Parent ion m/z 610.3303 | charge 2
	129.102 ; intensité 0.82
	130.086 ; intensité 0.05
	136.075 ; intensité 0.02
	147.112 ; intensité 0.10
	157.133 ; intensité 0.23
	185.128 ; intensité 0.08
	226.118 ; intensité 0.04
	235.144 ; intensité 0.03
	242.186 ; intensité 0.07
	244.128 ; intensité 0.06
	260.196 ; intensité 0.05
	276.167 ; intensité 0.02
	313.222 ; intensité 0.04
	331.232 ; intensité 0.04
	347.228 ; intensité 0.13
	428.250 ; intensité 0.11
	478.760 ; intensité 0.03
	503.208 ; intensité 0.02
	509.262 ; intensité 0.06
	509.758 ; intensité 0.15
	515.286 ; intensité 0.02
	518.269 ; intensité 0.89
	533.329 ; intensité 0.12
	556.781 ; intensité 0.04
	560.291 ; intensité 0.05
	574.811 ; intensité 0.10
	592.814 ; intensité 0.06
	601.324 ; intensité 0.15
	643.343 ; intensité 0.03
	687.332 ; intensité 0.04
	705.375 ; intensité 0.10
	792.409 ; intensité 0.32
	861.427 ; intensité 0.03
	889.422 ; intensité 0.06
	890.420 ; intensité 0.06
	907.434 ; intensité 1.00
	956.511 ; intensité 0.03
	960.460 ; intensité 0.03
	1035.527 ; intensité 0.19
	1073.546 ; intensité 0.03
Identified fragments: 147.11 [y1+]; 260.20 [y2+]; 347.23 [y3+]; 533.33 [y5+]; 705.38 [y7+]; 792.41 [y8+]; 907.43 [y9+]; 1035.53 [y10+]; 518.27 [y10++]; 574.81 [y11++]; 185.13 [b2+]; 313.22 [b3+]; 428.25 [b4+]; 515.29 [b5+]; 687.33 [b7+]; 960.46 [b10+]; 1073.55 [b11+]; 129.10 [y1-H2O+]; 130.09 [y1-NH3+]; 242.19 [y2-H2O+]; 889.42 [y9-H2O+]; 509.26 [y10-H2O++]; 509.76 [y10-NH3++]; 157.13 [a2+]; 601.32 [p-H2O++]; 244.13 [int(KN(deam))]; 890.42 [y9-H2O+ iso1]
Peptide call: ALKN(deam)SGDSVSLK
Reliability: confident, 99%
Next best: none
Mods: deamidation on N4
Error: +0.4 ppm
Share of listed intensity explained: 92%
Backbone bonds with an ion: 9 of 11
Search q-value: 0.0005
Protein match: Glucan-binding YG repeat protein (ABID13_002364, A0ABV2FXG7)
Position in protein: 121-132
Protein's organism: Enterocloster citroniae

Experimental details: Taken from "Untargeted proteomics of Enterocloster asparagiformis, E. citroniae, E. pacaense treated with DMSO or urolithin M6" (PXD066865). Experimental condition: material: cell lysate; treatment: vehicle (DMSO); time: 4 h. Protein cleavage by trypsin. Data were collected on Orbitrap Fusion.